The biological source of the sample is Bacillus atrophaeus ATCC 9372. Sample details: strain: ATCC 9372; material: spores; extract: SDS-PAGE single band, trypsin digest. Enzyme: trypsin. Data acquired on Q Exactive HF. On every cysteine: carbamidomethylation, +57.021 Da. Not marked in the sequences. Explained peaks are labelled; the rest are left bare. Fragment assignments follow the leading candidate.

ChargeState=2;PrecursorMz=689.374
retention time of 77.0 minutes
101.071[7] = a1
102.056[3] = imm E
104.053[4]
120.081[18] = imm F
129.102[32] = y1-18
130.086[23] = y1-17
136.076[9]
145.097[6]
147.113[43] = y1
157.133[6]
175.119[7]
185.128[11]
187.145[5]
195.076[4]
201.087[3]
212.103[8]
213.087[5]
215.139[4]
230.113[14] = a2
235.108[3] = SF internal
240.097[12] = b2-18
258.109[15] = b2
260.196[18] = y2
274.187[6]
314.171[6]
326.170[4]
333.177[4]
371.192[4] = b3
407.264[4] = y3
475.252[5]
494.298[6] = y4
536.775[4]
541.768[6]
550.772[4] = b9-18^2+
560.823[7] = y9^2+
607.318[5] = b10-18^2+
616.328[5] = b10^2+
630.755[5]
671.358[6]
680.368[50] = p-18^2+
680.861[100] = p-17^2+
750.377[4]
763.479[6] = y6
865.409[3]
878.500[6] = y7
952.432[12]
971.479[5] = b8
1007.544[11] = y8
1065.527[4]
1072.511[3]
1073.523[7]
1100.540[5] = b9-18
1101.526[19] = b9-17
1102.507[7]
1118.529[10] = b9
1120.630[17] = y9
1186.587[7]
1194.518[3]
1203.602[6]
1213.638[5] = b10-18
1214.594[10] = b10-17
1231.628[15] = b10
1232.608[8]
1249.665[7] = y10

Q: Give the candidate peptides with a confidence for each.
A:
* QEIEDRISFLK 99%
Looks chimeric with: LAELSDQFAAADK (2+), giving 185.128: b2, 314.171: b3, 333.177: y3, 475.252: y5, 750.377: y7, 952.432: y9